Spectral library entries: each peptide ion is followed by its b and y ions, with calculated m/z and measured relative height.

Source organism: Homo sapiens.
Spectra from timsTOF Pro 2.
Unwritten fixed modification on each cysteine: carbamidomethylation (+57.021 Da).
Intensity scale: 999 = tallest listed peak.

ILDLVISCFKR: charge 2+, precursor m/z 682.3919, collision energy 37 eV
342.2024 999 b3
450.2823 270 y3
455.2864 649 b4
554.3548 250 b5
610.3130 430 y4
697.3450 450 y5
810.4291 100 y6
909.4975 729 y7
1022.5815 120 y8
1137.6085 260 y9

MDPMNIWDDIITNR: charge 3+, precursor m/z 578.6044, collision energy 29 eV
247.0747 943 b2
390.2096 488 y3
503.2936 999 y4
589.2109 744 b5
616.3777 122 y5
702.2949 122 b6
731.4046 633 y6
846.4316 266 y7
888.3743 189 b7

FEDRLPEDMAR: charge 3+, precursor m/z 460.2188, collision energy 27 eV
377.1966 329 y3
492.2235 609 y4
494.2556 646 y8++
551.7691 999 y9++
616.2904 341 y10++
621.2661 280 y5
718.3188 280 y6
831.4029 122 y7
1002.4527 658 b8

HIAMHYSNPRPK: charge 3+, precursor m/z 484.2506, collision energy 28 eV
295.6470 999 b5++
322.1874 267 b3
453.2278 325 b4
497.3195 128 y4
499.7620 546 y8++
565.2822 441 y9++
590.2867 453 b5
698.3944 755 y6
861.4577 743 y7

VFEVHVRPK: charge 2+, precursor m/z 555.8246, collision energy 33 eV
244.1656 244 y2
247.1441 472 b2
376.1867 442 b3
400.2667 318 y3
475.2551 55 b4
499.3351 537 y4
612.3140 99 b5
636.3940 999 y5
711.3824 114 b6
735.4624 910 y6
864.5050 547 y7
867.4835 55 b7
1011.5734 278 y8

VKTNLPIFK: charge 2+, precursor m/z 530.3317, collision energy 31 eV
228.1707 255 b2
294.1812 539 y2
407.2653 375 y3
504.3181 999 y4
556.3453 62 b5
617.4021 165 y5
653.3981 244 b6
731.4450 272 y6
766.4822 57 b7
832.4927 534 y7
960.5877 79 y8